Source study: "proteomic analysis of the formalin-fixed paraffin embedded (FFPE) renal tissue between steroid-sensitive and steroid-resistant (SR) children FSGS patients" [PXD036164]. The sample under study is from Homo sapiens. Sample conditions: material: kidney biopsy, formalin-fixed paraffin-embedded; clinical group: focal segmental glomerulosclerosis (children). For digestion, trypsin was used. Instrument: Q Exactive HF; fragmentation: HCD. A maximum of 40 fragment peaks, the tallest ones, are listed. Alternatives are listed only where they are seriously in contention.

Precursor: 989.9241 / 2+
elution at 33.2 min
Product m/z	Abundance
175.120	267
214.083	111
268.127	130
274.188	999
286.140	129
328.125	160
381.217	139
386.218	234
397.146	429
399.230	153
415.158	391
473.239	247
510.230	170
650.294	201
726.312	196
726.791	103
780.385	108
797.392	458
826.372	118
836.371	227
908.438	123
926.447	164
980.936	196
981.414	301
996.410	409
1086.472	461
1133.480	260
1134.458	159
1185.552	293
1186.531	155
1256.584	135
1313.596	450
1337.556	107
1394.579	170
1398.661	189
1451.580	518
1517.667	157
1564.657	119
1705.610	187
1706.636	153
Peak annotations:
y1 175.120
y2 274.188
y5 650.294
y6 836.371
y7 996.410
y8 1133.480
y10 1337.556
y11 1394.579
y12 1451.580
y12²⁺ 726.312
y13 1564.657
y14²⁺ 826.372
b2 214.083
b3 328.125
b4 415.158
b4-H2O 397.146
b5-H2O 510.230
p-NH3²⁺ 981.414
Sequence: (+27.99)-NANSLGGGFHC(+57.02)WTC(+57.02)DVR (strong)
Intensity explained: 53%
Bond coverage: 12 of 16
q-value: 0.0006
Taxon: Homo sapiens
Precursor neutral mass: 1977.834 Da